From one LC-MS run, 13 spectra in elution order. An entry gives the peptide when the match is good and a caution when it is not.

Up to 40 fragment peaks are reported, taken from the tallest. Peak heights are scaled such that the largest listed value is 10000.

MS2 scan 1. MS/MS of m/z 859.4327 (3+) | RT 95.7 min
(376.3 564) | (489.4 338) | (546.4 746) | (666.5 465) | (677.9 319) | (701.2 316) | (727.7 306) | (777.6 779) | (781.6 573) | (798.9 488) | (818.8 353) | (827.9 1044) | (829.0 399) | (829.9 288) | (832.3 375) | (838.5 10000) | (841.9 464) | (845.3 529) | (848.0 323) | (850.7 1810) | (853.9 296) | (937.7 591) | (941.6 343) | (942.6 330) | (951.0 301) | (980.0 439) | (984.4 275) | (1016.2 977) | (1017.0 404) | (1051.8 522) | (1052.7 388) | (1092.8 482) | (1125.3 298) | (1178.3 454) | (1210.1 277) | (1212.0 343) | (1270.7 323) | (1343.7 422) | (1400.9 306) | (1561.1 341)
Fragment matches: none
Proposed peptides: no peptide assigned

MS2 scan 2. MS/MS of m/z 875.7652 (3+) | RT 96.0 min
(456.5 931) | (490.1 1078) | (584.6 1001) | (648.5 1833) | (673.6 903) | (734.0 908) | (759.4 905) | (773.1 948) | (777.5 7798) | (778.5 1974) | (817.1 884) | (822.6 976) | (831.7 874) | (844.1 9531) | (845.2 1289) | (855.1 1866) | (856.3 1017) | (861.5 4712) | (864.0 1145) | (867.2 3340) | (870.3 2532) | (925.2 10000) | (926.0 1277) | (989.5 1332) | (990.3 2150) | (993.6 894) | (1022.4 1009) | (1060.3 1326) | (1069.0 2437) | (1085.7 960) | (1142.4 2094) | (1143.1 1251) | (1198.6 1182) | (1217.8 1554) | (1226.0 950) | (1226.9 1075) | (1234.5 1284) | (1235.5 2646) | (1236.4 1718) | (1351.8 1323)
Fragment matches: none
Proposed peptides: no reliable match

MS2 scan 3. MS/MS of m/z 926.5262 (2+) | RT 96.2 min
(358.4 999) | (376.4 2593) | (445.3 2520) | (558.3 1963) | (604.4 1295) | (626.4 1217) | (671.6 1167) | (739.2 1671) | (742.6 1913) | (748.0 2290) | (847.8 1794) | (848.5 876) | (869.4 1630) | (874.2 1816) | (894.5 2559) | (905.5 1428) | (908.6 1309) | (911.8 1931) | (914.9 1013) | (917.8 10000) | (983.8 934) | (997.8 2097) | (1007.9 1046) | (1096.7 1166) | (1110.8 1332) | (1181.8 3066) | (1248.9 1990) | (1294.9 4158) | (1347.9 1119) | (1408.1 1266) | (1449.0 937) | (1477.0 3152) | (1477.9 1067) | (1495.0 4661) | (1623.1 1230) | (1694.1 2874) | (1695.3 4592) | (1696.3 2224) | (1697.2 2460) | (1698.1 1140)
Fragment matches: none
Proposed peptides: no reliable match

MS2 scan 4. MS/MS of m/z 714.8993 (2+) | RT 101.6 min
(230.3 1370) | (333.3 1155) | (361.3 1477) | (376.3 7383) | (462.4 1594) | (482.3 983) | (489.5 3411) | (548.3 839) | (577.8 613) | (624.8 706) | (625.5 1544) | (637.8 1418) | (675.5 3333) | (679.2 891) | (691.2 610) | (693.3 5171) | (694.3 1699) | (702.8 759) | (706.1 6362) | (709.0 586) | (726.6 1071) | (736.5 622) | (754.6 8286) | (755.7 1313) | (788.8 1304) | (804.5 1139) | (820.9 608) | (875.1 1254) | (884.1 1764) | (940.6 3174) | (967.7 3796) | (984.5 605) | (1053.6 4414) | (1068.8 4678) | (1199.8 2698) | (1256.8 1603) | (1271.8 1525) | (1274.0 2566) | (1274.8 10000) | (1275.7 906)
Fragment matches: a1 at 333.3, b1 at 361.3, y1 at 376.3, b2 at 462.4, y2 at 489.5, b3 at 625.5, y3 at 675.5, parent-H2O^2 at 706.1, b4-H2O at 736.5, b4 at 754.6, b4+i at 755.7, y4 at 804.5, b5 at 940.6, y5 at 967.7, b6 at 1053.6, y6 at 1068.8
Proposed peptides:
1. [TMT6plex]-MTYEWLK[TMT6plex]	99%

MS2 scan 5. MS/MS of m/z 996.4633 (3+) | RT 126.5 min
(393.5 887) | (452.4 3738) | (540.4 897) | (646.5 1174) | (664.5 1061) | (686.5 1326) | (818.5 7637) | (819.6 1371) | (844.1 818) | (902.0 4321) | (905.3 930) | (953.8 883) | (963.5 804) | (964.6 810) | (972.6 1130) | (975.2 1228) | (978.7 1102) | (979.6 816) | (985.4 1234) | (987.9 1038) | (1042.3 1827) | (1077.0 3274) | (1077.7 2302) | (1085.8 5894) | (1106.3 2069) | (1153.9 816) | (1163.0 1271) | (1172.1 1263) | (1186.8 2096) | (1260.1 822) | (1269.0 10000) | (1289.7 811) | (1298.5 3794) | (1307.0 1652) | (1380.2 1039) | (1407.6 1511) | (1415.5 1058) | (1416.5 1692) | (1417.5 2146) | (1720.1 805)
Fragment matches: none
Proposed peptides: not identified

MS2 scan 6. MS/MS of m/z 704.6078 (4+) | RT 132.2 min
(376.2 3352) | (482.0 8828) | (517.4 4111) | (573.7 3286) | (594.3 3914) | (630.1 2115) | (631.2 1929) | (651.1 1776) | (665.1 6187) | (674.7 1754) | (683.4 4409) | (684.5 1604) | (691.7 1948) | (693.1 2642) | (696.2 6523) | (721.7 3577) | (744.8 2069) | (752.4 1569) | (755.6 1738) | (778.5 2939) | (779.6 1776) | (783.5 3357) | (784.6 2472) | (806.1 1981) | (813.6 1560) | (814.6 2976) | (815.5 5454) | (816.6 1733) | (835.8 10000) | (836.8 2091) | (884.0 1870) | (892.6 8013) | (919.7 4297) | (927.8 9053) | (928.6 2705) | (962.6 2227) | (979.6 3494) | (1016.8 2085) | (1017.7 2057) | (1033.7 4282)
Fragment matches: y11^2 at 665.1, b4-H2O at 683.4, b4-H2O+i at 684.5, y12^2 at 721.7, b11^2 at 744.8, b5 at 815.5, b5+i at 816.6, y14^2 at 835.8, y16^2 at 927.8, b6 at 962.6, b7 at 1033.7
Proposed peptides:
1. [TMT6plex]-EVNENFAIDLIAQQPVNEVEHR plus a sodium ion in place of a proton (+21.982 Da), site not determined	40%

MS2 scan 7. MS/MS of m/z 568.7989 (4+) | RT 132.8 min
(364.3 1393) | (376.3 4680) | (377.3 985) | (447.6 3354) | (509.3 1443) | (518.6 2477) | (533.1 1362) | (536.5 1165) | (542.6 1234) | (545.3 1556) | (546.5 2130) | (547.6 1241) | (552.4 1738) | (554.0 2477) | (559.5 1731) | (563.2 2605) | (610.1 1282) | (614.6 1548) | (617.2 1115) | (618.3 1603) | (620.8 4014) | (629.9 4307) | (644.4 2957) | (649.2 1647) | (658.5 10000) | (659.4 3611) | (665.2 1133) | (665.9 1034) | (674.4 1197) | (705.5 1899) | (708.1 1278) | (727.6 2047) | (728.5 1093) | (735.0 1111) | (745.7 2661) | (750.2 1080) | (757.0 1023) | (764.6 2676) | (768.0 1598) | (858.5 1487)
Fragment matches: y1 at 376.3, y1+i at 377.3, b3 at 545.3, y8^2 at 610.1, y3 at 618.3, b10^2 at 620.8, b4 at 644.4, y9^2 at 658.5, y10^2 at 708.1, y11^2 at 764.6, b6 at 858.5
Proposed peptides:
1. [TMT6plex]-LSDVTLVPVSC[Carbamidomethyl]SELEK[TMT6plex] plus a calcium ion in place of two protons (+37.947 Da), site not determined	90%

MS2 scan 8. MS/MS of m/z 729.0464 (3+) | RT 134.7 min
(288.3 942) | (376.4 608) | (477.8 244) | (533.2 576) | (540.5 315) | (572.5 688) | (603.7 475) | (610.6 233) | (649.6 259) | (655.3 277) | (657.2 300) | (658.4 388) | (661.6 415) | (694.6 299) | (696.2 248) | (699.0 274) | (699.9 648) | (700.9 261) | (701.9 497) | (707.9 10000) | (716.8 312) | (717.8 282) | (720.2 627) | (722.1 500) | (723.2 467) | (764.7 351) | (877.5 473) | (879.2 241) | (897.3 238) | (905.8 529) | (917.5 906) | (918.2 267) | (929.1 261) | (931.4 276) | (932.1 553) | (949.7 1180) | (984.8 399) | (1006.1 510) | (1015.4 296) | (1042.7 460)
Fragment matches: y2 at 288.3, y10^2 at 572.5, y5 at 657.2, b4 at 658.4, y13^2 at 707.9, y17^2 at 929.1, b16^2 at 949.7, b17^2 at 1006.1, b8 at 1042.7
Proposed peptides:
1. [TMT6plex]-VLSELGVDAQSLSAM[Oxidation]EIR with a sodium ion in place of a proton (+21.982 Da); the site is not settled	30%

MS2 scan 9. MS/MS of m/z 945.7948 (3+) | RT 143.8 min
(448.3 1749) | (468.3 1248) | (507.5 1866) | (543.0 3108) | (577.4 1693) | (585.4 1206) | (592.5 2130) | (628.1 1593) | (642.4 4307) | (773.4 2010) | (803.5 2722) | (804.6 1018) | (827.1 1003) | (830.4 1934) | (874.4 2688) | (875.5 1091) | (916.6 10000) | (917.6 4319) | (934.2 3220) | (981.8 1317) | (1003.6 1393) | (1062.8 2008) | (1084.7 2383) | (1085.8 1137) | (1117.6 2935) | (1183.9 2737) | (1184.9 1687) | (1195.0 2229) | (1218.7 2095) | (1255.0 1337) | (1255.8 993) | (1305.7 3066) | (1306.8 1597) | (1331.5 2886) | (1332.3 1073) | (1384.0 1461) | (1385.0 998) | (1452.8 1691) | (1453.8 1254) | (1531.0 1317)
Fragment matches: y4 at 448.3, b7^2 at 507.5, b8^2 at 543.0, b3 at 577.4, y5 at 585.4, b9^2 at 592.5, b10^2 at 628.1, y6 at 642.4, y7 at 773.4, b5 at 803.5, b5+i at 804.6, y15^2 at 827.1, y8 at 874.4, y8+i at 875.5, b6 at 916.6, b6+i at 917.6, b16^2 at 981.8, y9 at 1003.6, b8 at 1084.7, b8+i at 1085.8, y10 at 1117.6, b9 at 1183.9, b9+i at 1184.9, b20^2 at 1195.0, y11 at 1218.7, b10 at 1255.0, b10+i at 1255.8, y12 at 1305.7, y12+i at 1306.8, b23^2 at 1331.5, b11 at 1384.0, b11+i at 1385.0, y13 at 1452.8, y13+i at 1453.8, b12 at 1531.0
Proposed peptides:
1. [TMT6plex]-FLSPELPAVAEFSTNETMGHSADR	99%

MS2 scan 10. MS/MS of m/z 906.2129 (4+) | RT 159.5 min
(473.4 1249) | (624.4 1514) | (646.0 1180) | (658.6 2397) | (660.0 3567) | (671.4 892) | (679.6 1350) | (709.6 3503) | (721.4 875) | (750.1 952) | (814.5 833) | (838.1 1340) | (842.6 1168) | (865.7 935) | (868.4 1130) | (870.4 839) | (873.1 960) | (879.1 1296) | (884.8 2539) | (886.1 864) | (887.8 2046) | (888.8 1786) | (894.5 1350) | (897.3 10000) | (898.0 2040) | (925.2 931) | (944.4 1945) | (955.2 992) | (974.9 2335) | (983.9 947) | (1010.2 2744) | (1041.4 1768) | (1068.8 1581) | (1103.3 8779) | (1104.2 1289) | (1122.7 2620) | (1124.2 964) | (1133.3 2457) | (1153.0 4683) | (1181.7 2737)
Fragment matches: none
Proposed peptides: not identified

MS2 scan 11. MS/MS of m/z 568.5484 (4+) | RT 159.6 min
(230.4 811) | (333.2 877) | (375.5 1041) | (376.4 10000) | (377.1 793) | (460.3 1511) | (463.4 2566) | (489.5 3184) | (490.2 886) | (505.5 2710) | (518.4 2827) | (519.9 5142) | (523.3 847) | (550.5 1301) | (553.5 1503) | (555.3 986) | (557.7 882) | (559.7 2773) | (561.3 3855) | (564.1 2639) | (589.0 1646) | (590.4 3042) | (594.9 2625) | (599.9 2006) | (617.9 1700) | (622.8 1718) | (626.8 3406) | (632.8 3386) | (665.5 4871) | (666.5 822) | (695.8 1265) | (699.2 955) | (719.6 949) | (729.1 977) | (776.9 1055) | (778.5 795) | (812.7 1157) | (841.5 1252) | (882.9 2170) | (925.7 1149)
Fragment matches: y1 at 376.4, b2 at 460.3, y2 at 489.5, y3 at 590.4, y4 at 719.6, y10^2 at 729.1, b11^2 at 776.9, b13-H2O^2 at 882.9
Proposed peptides:
1. [TMT6plex]-TELNQTVQELEETLK[TMT6plex] with a calcium ion in place of two protons (+37.947 Da); the site is not settled	40%

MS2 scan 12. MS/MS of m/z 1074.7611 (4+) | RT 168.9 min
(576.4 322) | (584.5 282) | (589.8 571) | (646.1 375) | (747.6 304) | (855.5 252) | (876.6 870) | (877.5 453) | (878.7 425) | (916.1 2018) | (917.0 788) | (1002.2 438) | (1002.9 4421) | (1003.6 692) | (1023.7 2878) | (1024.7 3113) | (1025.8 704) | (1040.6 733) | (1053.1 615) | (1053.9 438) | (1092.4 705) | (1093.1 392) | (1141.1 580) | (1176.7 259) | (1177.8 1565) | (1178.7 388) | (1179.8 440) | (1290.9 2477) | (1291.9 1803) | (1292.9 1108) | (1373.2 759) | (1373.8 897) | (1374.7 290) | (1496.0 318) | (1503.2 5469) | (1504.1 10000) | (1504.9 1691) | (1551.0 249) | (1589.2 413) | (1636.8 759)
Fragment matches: b4 at 747.6, b5 at 876.6, b5+i at 877.5, y25^3 at 916.1, y27^3 at 1002.9, b6 at 1023.7, y31^3 at 1141.1, b8 at 1177.8, b8+i at 1178.7, b9 at 1290.9, b9+i at 1291.9, y25^2 at 1373.8, y27^2 at 1504.1, b11 at 1551.0, y29^2 at 1589.2
Proposed peptides:
1. [TMT6plex]-LFQEEFPGIPYPPDAAVECHRGECQSEGVLFFQGNR	90%

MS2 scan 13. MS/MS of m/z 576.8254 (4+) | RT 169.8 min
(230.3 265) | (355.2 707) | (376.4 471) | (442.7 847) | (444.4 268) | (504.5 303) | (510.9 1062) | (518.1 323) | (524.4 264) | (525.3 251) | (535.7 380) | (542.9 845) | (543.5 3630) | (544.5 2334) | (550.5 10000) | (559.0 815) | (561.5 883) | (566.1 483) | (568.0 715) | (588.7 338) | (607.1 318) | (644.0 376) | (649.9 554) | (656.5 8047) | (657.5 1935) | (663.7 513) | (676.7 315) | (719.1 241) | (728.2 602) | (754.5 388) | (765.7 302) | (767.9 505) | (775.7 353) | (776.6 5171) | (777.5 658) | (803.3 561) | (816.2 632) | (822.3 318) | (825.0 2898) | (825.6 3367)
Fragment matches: none
Proposed peptides: not identified

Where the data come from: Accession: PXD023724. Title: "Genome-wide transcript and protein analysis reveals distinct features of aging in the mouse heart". The sample is from Mus musculus. Sample conditions: strain: Diversity Outbred; material: heart; mixed in run: 10 mice of ages 6, 12 and 18 months, both sexes. Digestion was done with trypsin. Instrument = Orbitrap Fusion; fragmentation = CID. The fragment scans are low resolution (about ±0.5 m/z).